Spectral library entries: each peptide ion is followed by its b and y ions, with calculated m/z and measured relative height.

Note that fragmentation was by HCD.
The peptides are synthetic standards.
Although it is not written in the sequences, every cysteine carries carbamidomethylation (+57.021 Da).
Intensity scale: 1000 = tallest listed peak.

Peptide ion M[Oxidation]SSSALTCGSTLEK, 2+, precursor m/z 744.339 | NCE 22
147.113 / 111 [y1]
235.075 / 556 [b2]
276.155 / 111 [y2]
322.107 / 111 [b3]
409.139 / 111 [b4]
480.176 / 222 [b5]
490.287 / 56 [y4]
593.260 / 222 [b6]
627.306 / 56 [y12^2+]
634.341 / 222 [y6]
694.308 / 111 [b7]
794.371 / 444 [y7]
895.419 / 1000 [y8]
1008.503 / 667 [y9]
1079.540 / 333 [y10]
1166.572 / 444 [y11]
1253.604 / 333 [y12]
1340.636 / 56 [y13]
1341.566 / 56 [b13]

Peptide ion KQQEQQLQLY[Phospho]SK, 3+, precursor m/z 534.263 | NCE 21
147.113 / 20 [y1]
234.145 / 80 [y2]
257.161 / 50 [b2]
295.633 / 50 [y4^2+]
321.664 / 190 [b5^2+]
359.662 / 200 [y5^2+]
385.219 / 110 [b3]
385.693 / 680 [b6^2+]
416.204 / 220 [y6^2+]
442.235 / 480 [b7^2+]
477.174 / 410 [y3]
480.234 / 100 [y7^2+]
506.265 / 330 [b8^2+]
514.262 / 110 [b4]
544.263 / 50 [y8^2+]
562.807 / 170 [b9^2+]
590.259 / 1000 [y4]
608.784 / 20 [y9^2+]
642.321 / 220 [b5]
672.813 / 20 [y10^2+]
718.317 / 710 [y5]
770.379 / 720 [b6]
831.401 / 380 [y6]
883.463 / 210 [b7]
959.460 / 20 [y7]
1011.522 / 60 [b8]

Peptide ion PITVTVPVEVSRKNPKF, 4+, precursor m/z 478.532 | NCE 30
166.086 / 100 [y1]
211.144 / 90 [b2]
294.181 / 120 [y2]
312.192 / 150 [b3]
391.234 / 90 [y3]
411.260 / 120 [b4]
434.251 / 830 [y11^3+]
438.756 / 20 [y7^2+]
488.290 / 60 [y8^2+]
505.277 / 20 [y4]
512.308 / 260 [b5]
552.812 / 380 [y9^2+]
602.346 / 300 [y10^2+]
611.376 / 50 [b6]
633.372 / 10 [y5]
650.872 / 1000 [y11^2+]
700.406 / 20 [y12^2+]
750.930 / 10 [y13^2+]
876.505 / 20 [y7]
975.573 / 20 [y8]
1104.616 / 40 [y9]

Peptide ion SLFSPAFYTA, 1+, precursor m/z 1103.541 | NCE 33
191.103 / 174 [y2]
201.123 / 457 [b2]
348.192 / 478 [b3]
354.166 / 109 [y3]
435.224 / 413 [b4]
532.277 / 130 [b5]
603.314 / 370 [b6]
669.324 / 1000 [y6]
750.382 / 217 [b7]
756.356 / 152 [y7]

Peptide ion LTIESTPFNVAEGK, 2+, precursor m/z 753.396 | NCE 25
147.113 / 20 [y1]
204.134 / 120 [y2]
215.139 / 360 [b2]
328.223 / 40 [b3]
333.177 / 60 [y3]
404.214 / 160 [y4]
457.266 / 220 [b4]
503.282 / 40 [y5]
544.298 / 40 [b5]
589.788 / 20 [y11^2+]
617.325 / 40 [y6]
645.345 / 40 [b6]
646.330 / 170 [y12^2+]
696.854 / 20 [y13^2+]
764.394 / 30 [y7]
861.446 / 1000 [y8]
962.494 / 270 [y9]
1049.526 / 610 [y10]
1102.578 / 20 [b10]
1178.569 / 430 [y11]
1291.653 / 170 [y12]
1392.701 / 20 [y13]

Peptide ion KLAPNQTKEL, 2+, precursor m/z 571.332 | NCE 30
132.102 / 155 [y1]
242.186 / 259 [b2]
261.145 / 121 [y2]
313.223 / 604 [b3]
389.239 / 190 [y3]
415.224 / 138 [y7^2+]
450.743 / 121 [y8^2+]
490.287 / 86 [y4]
505.785 / 965 [b9^2+]
652.378 / 103 [b6]
732.389 / 86 [y6]
753.425 / 396 [b7]
829.441 / 1000 [y7]
881.520 / 483 [b8]
900.479 / 793 [y8]
1013.563 / 276 [y9]

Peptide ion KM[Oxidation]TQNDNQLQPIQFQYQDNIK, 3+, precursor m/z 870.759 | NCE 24
147.113 / 70 [y1]
260.197 / 30 [y2]
276.138 / 50 [b2]
374.240 / 40 [y3]
377.185 / 20 [b3]
424.682 / 60 [b7^2+]
488.711 / 450 [b8^2+]
489.267 / 70 [y4]
505.244 / 40 [b4]
528.261 / 20 [y8^2+]
545.253 / 240 [b9^2+]
592.291 / 50 [y9^2+]
609.283 / 230 [b10^2+]
617.325 / 100 [y5]
619.287 / 30 [b5]
657.809 / 70 [b11^2+]
697.359 / 1000 [y11^2+]
714.351 / 50 [b12^2+]
734.314 / 60 [b6]
761.388 / 80 [y12^2+]
778.380 / 40 [b13^2+]
780.389 / 210 [y6]
848.357 / 80 [b7]
851.914 / 50 [b14^2+]
908.447 / 160 [y7]
915.944 / 20 [b15^2+]
976.415 / 270 [b8]
997.475 / 10 [b16^2+]
1053.516 / 10 [y17^2+]
1055.516 / 350 [y8]
1061.505 / 20 [b17^2+]
1089.499 / 260 [b9]
1183.574 / 310 [y9]
1217.558 / 560 [b10]
1296.658 / 70 [y10]
1393.711 / 970 [y11]
1427.695 / 40 [b12]
1521.770 / 70 [y12]

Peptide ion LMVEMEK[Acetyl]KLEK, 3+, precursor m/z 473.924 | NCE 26
147.113 / 50 [y1]
245.132 / 110 [b2]
276.155 / 20 [y2]
389.239 / 30 [y3]
474.265 / 220 [y7^2+]
517.334 / 30 [y4]
538.786 / 210 [y8^2+]
588.321 / 1000 [y9^2+]
653.841 / 480 [y10^2+]
687.440 / 50 [y5]
816.483 / 60 [y6]
947.523 / 150 [y7]
1076.566 / 80 [y8]

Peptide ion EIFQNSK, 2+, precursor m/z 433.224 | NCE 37
147.113 / 552 [y1]
234.145 / 655 [y2]
243.134 / 57 [b2]
312.161 / 69 [y5^2+]
348.188 / 1000 [y3]
476.246 / 379 [y4]
623.315 / 862 [y5]
736.399 / 11 [y6]

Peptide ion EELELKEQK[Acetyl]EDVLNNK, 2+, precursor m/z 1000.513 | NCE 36
147.113 / 220 [y1]
259.092 / 1000 [b2]
261.156 / 490 [y2]
372.177 / 470 [b3]
375.199 / 490 [y3]
488.283 / 470 [y4]
501.219 / 420 [b4]
587.351 / 250 [y5]
702.378 / 70 [y6]
831.421 / 130 [y7]
871.441 / 130 [b7]
1386.722 / 90 [y11]
1413.674 / 90 [b11]

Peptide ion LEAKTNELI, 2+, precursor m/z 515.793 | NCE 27
132.102 / 350 [y1]
243.134 / 360 [b2]
245.186 / 140 [y2]
314.171 / 40 [b3]
329.182 / 10 [b6^2+]
393.703 / 260 [b7^2+]
450.245 / 70 [b8^2+]
543.314 / 30 [b5]
657.357 / 220 [b6]
717.414 / 40 [y6]
786.399 / 1000 [b7]
788.451 / 410 [y7]
899.483 / 310 [b8]
917.494 / 130 [y8]